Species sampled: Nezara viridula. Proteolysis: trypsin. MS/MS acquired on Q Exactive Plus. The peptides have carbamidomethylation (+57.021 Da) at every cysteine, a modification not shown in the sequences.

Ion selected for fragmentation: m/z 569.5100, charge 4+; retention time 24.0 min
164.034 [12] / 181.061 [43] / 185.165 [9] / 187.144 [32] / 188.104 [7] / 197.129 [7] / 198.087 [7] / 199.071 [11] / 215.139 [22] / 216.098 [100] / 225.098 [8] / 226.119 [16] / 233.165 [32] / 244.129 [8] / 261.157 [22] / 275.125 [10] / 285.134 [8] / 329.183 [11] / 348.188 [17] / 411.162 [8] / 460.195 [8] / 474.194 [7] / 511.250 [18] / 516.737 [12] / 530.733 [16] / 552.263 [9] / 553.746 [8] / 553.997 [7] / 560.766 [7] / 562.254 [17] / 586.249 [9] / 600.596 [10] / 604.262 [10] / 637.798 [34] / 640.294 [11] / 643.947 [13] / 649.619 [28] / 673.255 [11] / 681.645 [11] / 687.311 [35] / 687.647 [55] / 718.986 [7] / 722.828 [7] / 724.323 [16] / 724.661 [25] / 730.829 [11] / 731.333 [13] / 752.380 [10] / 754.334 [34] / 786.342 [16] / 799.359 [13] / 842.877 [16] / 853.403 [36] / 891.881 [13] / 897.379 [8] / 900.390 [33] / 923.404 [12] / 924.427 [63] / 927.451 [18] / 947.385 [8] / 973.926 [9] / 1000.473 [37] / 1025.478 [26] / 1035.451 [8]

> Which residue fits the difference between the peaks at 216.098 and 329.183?
The gap is 113.085, which matches leucine or isoleucine (L/I), residue mass 113.084.

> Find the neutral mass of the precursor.
Computed: 2274.011 Da. Method: (m/z − 1.00728) × 4.

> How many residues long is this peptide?
Its length is 19 residues.

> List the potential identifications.
- SQLFDSHADHHFVNEYSNK 0.99

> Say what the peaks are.
m/z 188.104: a_2
m/z 198.087: b_2-H2O
m/z 199.071: b_2-NH3
m/z 216.098: b_2
m/z 225.098: int SH
m/z 244.129: y_2-NH3
m/z 261.157: y_2
m/z 275.125: int HH
m/z 285.134: int HF
m/z 329.183: b_3
m/z 348.188: y_3
m/z 411.162: int DSHA
m/z 511.250: y_4
m/z 562.254: y_14+++
m/z 600.596: y_15+++
m/z 637.798: y_10++
m/z 640.294: y_5
m/z 649.619: y_16+++
m/z 687.311: y_17+++
m/z 687.647: y_17+++ isotope
m/z 730.829: y_12++
m/z 731.333: y_12++ isotope
m/z 754.334: y_6
m/z 799.359: y_13++
m/z 842.877: y_14++
m/z 853.403: y_7
m/z 891.881: y_15-NH3++
m/z 900.390: y_15++
m/z 973.926: y_16++
m/z 1000.473: y_8

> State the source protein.
Coatomer subunit epsilon (NEZAVI_LOCUS15253, A0A9P0HRA5), residues 267 to 285.

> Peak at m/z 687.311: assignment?
The m/z 687.311 peak is y_17+++, meaning the last 17 residues (LFDSHADHHFVNEYSNK), charge 3+.

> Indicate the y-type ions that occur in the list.
y2, y3, y4, y5, y6, y7, y8, y10, y12, y13, y14, y15, y16 and y17.